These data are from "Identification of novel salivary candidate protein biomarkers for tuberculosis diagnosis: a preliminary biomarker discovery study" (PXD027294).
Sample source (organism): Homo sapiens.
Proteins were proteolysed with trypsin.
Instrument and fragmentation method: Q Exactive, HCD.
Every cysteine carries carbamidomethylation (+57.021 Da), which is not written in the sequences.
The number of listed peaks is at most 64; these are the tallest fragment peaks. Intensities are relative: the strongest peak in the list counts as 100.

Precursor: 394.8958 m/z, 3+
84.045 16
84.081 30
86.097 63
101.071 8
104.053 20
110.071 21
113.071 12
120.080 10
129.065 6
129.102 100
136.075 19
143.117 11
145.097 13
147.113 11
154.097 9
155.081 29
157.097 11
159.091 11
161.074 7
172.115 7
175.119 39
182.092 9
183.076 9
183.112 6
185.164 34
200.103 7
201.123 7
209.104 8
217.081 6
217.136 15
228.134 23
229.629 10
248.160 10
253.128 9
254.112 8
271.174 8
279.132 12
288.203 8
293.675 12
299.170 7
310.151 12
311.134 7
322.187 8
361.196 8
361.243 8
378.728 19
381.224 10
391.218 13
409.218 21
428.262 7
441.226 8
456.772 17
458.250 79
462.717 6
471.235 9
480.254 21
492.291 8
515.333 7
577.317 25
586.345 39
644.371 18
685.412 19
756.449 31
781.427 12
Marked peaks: y1 +R (175.12), y2 +W (361.20), y3 +P (458.25), y3(2+) (229.63), y4 +K (586.35), y4(2+) (293.68), y5 +V (685.41), y6 +A (756.45), y6(2+) (378.73), y7(2+) +V (428.26), y8(2+) +G (456.77), y9(2+) +A (492.29), b2 +QA (200.10), y3-NH3 (441.23), b2-H2O (182.09), b2-NH3 (183.08), b3-H2O (253.13), b3-NH3 (254.11), b4-H2O (310.15), b4-NH3 (311.13), b5-H2O (409.22), b6-H2O (480.25), a1 (101.07), internal AGV (228.13), internal AAGV (299.17), immonium Q-NH3 (84.05), immonium K-NH3 (84.08), immonium W (159.09)
Hits:
1) QAAGVAVKPWR: 0.99
Modifications: none | Calculated mass: 1181.6669 Da | Precursor mass error: -1.1 ppm | Neutral mass: 1181.666 Da | Termini: one end was not made by the enzyme | Order not fixed by the main ion series: Q1-A2